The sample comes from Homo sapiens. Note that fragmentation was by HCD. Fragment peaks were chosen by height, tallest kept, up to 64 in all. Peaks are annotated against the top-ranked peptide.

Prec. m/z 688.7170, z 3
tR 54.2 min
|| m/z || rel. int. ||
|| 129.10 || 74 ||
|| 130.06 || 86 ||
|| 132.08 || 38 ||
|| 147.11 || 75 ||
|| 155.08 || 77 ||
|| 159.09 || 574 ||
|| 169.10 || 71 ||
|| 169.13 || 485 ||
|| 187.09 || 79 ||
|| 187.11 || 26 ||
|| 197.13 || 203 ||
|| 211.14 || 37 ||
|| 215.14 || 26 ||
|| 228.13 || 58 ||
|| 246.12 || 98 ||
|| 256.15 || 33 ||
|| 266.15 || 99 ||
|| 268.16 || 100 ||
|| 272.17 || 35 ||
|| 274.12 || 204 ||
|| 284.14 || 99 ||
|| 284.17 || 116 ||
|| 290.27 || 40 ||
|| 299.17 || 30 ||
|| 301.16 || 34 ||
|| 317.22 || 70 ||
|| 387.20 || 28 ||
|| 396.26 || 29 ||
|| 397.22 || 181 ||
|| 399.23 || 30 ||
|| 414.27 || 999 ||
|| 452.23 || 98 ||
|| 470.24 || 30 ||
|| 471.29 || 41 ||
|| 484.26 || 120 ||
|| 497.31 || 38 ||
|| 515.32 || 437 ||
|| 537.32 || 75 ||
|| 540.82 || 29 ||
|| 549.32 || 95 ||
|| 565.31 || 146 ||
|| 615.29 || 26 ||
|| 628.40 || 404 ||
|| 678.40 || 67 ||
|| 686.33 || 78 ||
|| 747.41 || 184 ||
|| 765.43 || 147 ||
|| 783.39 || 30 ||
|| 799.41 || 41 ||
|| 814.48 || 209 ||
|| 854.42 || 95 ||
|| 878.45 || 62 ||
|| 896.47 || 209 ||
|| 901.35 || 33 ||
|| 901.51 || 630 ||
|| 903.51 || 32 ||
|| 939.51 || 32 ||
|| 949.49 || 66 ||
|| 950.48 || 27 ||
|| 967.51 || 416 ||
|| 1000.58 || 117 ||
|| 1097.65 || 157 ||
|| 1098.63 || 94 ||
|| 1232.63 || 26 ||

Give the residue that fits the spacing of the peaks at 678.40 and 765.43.
Gap 87.03: serine (S), residue mass 87.03.

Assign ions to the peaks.
| m/z | ion |
|---|---|
| 147.11 | y1 |
| 317.22 | y3 |
| 414.27 | y4 |
| 515.32 | y5 |
| 628.40 | y6 |
| 814.48 | y7 |
| 901.51 | y8 |
| 1000.58 | y9 |
| 549.32 | y10 2+ |
| 211.14 | b2 |
| 565.31 | b5 |
| 678.40 | b6 |
| 765.43 | b7 |
| 896.47 | b8 |
| 967.51 | b9 |
| 129.10 | y1-H2O |
| 396.26 | y4-H2O |
| 497.31 | y5-H2O |
| 399.23 | y7-NH3 2+ |
| 747.41 | b7-H2O |
| 878.45 | b8-H2O |
| 949.49 | b9-H2O |
| 537.32 | a5 |
| 939.51 | a9 |
| 155.08 | internal PG |
| 169.10 | internal PA |
| 169.13 | internal PV-CO |
| 187.11 | internal VS |
| 197.13 | internal PV |
| 215.14 | internal IT |
| 246.12 | internal SW-CO |
| 256.15 | internal PW-CO |
| 266.15 | internal PAP |
| 268.16 | internal APV |
| 274.12 | internal SW |
| 284.14 | internal PW |
| 387.20 | internal WLS |
| 397.22 | internal PWL |
| 452.23 | internal PAPW |
| 470.24 | internal PVSW |
| 484.26 | internal PWLS |
| 686.33 | internal PWLSMA |
| 159.09 | imm. W |

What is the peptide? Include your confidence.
{"LPAPWLSMAPVSWITPGLK": 0.99}

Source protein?
Alpha-1B-glycoprotein (A1BG, P04217), residues 116 to 134.